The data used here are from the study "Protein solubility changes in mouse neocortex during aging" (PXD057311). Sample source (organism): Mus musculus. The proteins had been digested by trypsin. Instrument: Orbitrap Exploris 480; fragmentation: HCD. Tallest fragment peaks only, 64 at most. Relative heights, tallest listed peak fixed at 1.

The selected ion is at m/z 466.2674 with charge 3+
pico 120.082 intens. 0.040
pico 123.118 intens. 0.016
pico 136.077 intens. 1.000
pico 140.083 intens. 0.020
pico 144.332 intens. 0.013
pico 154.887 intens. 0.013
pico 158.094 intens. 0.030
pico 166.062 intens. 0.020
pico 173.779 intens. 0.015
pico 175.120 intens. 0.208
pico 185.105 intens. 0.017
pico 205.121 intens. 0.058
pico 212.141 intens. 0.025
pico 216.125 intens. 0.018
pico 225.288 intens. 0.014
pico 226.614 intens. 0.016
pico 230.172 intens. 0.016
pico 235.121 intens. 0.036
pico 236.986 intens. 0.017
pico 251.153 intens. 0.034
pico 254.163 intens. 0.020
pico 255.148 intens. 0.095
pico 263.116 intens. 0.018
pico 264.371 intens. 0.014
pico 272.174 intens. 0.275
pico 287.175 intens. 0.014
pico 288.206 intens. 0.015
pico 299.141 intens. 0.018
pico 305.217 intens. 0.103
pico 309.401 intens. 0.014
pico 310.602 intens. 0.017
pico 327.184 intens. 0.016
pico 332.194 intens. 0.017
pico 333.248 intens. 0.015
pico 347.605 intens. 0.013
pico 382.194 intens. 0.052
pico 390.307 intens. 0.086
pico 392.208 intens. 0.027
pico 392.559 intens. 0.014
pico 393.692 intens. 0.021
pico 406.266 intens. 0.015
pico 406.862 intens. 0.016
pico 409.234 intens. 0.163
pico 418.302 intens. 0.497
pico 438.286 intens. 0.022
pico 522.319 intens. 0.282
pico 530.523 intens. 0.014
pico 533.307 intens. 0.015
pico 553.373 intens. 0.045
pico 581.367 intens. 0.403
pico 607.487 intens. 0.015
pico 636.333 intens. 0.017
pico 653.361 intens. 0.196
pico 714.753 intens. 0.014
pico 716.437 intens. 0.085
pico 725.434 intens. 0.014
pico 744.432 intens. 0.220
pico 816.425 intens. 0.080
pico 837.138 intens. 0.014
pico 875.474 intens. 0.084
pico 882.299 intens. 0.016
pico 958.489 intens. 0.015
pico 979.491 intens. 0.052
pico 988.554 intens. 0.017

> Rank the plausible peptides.
(tmtpro)-LYYMLHPR
Confidence: high, 99%

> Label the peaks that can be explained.
136.077 -> immonium Y; 158.094 -> y1-NH3; 175.120 -> y1; 205.121 -> y3(2+); 235.121 -> internal HP; 251.153 -> internal LH; 254.163 -> y2-H2O; 255.148 -> y2-NH3; 272.174 -> y2; 305.217 -> whole tag; 327.184 -> y5(2+); 382.194 -> internal MLH; 390.307 -> a1; 392.208 -> y3-NH3; 409.234 -> y3; 418.302 -> b1; 522.319 -> y4; 553.373 -> a2; 581.367 -> b2; 636.333 -> y5-NH3; 653.361 -> y5; 716.437 -> a3; 744.432 -> b3; 816.425 -> y6; 875.474 -> b4; 979.491 -> y7; 988.554 -> b5

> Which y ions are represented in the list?
y1, y2, y3, y4, y5, y6 and y7.

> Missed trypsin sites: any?
Zero missed sites.

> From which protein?
Zinc finger matrin-type protein 4 (Zmat4, Q8BZ94), residues 44 to 51.